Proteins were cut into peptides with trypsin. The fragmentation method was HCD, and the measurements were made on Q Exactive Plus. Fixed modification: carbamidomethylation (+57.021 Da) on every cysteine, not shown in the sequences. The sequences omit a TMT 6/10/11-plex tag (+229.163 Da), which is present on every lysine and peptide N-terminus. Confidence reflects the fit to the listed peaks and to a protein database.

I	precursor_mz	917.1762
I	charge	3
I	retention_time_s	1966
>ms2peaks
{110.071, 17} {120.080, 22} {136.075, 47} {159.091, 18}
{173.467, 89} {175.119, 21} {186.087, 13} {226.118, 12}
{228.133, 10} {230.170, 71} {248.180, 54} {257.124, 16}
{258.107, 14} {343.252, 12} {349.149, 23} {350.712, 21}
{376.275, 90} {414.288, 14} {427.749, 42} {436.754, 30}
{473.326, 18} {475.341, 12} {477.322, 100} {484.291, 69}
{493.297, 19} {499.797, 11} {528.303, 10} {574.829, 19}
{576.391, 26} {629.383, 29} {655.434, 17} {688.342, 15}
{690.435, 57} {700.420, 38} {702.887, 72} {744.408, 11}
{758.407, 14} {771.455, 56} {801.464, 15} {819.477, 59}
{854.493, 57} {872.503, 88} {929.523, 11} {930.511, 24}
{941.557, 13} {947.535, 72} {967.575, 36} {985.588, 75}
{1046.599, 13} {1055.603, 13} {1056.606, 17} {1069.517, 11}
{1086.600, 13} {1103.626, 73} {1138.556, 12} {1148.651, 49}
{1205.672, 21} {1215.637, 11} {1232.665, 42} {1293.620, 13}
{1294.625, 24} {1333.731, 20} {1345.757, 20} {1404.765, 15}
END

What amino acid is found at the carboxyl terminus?
Lysine (K).

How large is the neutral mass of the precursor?
2748.507 Da, where the mass equals 3 times (m/z − 1.00728).

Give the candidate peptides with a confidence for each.
  LASQAATLYGQALEGVQENVTK, 0.99

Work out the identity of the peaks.
136.075 is imm(Y); 186.087 is int. GQ; 228.133 is int. VQ; 230.170 is intact tag; 257.124 is int. GQA; 258.107 is int. QE; 343.252 is b1+; 349.149 is int. YGQ; 376.275 is y1+; 414.288 is b2+; 473.326 is a3+; 477.322 is y2+; 576.391 is y3+; 629.383 is b4+; 690.435 is y4+; 700.420 is b5+; 771.455 is b6+; 801.464 is y5-H2O+; 819.477 is y5+; 854.493 is b7-H2O+; 872.503 is b7+; 929.523 is y6-H2O+; 930.511 is y6-NH3+; 947.535 is y6+; 967.575 is b8-H2O+; 985.588 is b8+; 1046.599 is y7+; 1086.600 is y8-NH3+; 1103.626 is y8+; 1148.651 is b9+; 1205.672 is b10+; 1215.637 is y9-NH3+; 1232.665 is y9+; 1333.731 is b11+; 1345.757 is y10+; 1404.765 is b12+

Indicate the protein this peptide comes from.
BRO domain-containing protein 1 (CTHT_0034070, G0S639, Chaetomium thermophilum), residues 205 to 226.